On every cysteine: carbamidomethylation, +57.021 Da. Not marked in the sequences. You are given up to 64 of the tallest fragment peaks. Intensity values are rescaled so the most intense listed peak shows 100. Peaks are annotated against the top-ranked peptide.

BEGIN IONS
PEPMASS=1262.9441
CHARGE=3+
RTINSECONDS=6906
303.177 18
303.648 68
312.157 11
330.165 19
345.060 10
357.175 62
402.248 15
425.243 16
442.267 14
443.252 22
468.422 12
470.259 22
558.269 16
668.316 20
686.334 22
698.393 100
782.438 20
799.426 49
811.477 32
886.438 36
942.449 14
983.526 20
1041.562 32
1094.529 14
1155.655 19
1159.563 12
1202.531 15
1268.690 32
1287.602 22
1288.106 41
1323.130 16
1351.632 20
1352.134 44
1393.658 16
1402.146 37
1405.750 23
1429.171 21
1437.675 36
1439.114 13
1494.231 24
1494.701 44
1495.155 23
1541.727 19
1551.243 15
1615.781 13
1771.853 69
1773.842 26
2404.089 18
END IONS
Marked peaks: no ion series assigned
Best match: not identified
Measured neutral mass: 3785.810 Da

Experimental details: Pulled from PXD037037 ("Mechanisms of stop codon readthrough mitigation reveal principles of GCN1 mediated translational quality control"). Species listed for the study: Caenorhabditis elegans and Homo sapiens. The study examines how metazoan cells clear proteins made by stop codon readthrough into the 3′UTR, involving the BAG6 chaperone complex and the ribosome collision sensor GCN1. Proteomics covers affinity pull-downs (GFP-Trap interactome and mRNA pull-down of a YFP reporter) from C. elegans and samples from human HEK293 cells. Proteins were subjected to digestion with trypsin. Fragmentation by HCD; spectra measured on Q Exactive HF.